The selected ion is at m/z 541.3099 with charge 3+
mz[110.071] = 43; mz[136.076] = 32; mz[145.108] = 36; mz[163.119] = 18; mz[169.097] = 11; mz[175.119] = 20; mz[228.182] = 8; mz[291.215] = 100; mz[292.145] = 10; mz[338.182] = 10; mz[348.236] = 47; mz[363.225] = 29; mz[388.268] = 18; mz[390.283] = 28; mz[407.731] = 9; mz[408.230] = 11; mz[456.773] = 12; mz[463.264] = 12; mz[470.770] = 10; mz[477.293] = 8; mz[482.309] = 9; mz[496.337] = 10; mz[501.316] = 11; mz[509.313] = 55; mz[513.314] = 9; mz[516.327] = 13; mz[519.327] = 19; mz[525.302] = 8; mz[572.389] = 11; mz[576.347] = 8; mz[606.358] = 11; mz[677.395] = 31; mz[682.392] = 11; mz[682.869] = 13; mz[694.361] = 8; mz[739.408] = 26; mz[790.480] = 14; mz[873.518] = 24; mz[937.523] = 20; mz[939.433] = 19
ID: (+144.10)-IVRPDNTYEVK(+144.10)
Probability: 99%
Also possible: none in contention
Precursor mass error: -0.0 ppm | Share of listed intensity explained: 37% | Backbone bonds with an ion: 6 of 10 | From protein: Calreticulin (Calr, P14211) | Residues whose order the peaks leave open: V2-D5, N6-T7
Explained peaks:
Imm-Y: 136.076
tag ion: 145.108
y1: 291.215
b5++: 363.225
y2: 390.283
b7++: 470.770
b3-NH3: 496.337
y3-H2O: 501.316
y3: 519.327
y4: 682.392
y10++: 682.869

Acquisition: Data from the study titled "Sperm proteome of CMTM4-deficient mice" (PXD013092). Species: Mus musculus. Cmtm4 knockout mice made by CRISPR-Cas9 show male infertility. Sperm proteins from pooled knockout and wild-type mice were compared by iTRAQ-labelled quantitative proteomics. Sample conditions: material: sperm; itraq mix: Cmtm4 knockout and wild type. Digestion protease: trypsin. Data acquired on Q Exactive.